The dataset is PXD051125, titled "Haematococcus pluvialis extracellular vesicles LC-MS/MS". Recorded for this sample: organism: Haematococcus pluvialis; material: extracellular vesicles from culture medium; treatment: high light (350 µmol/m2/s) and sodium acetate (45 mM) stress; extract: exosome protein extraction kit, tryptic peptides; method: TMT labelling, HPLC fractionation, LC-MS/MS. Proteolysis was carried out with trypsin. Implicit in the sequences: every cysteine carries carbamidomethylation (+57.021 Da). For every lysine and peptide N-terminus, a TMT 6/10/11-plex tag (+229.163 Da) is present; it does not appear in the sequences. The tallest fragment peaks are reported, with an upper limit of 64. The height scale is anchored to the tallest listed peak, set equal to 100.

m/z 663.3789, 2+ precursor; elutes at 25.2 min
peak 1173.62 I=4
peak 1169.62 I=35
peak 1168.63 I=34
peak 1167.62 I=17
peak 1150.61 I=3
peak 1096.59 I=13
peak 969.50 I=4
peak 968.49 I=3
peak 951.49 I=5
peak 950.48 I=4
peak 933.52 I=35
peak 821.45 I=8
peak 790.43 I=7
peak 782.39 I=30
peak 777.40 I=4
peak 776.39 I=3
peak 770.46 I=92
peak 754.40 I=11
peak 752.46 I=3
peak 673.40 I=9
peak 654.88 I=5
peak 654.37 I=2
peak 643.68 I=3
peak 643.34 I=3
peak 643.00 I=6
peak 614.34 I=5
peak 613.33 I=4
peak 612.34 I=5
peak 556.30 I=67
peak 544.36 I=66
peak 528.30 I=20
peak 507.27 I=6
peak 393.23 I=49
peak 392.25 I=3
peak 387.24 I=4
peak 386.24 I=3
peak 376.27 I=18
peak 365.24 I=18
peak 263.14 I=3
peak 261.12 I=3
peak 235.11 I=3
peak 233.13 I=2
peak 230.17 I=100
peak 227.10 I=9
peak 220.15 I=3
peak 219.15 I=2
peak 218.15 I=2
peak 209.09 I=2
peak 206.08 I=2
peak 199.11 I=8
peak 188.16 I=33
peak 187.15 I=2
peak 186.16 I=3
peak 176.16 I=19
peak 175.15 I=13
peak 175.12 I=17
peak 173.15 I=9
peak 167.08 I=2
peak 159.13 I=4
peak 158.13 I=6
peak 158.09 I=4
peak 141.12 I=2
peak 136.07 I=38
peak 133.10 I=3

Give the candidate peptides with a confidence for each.
YYPEPAK
Posterior probability: 98%
Lower-ranked matches: none found

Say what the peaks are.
{"immonium Y": 136.07, "int(PE-CO)": 199.11, "int(PE-H2O)": 209.09, "int(PE)": 227.10, "whole tag": 230.17, "int(YP-CO)": 233.13, "int(YP)": 261.12, "a(1)": 365.24, "y(1)": 376.27, "b(1)": 393.23, "a(2)": 528.30, "y(3)": 544.36, "b(2)": 556.30, "precursor-H2O++": 654.37, "y(4)": 673.40, "a(4)": 754.40, "y(5)": 770.46, "b(4)": 782.39, "y(6)": 933.52, "b(6)": 950.48}

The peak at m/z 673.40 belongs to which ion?
The peak at m/z 673.40 is assigned to y(4), which represents the last 4 residues (EPAK), charge 1+.